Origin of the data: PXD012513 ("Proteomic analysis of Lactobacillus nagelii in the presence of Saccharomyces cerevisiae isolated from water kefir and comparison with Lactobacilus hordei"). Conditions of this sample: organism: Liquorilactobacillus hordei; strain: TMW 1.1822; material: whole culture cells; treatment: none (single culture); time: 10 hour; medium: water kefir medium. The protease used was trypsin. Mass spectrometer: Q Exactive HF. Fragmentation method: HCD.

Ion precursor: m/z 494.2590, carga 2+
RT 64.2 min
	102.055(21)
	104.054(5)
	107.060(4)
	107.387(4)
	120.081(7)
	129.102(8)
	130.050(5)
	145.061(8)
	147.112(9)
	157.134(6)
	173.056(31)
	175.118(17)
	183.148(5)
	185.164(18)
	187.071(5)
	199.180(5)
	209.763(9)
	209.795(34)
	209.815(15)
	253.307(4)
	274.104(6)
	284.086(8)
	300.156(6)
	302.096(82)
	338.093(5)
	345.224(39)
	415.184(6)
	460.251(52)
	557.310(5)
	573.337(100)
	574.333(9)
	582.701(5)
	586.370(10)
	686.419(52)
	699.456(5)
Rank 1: DGEILDAVR [confident]
Intensity explained: 71%
Protein match: bis(5'-nucleosyl)-tetraphosphatase (symmetrical) (BSQ49_07855, A0A3S6QV75)
Position in protein: 110-118
Peaks accounted for:
mz,ion
175.12,y1
345.22,y3
460.25,y4
573.34,y5
686.42,y6
173.06,b2
302.10,b3
415.18,b4
284.09,b3-H2O
145.06,a2
274.10,a3
187.07,int(GE)
300.16,int(GEI)
102.06,Imm-E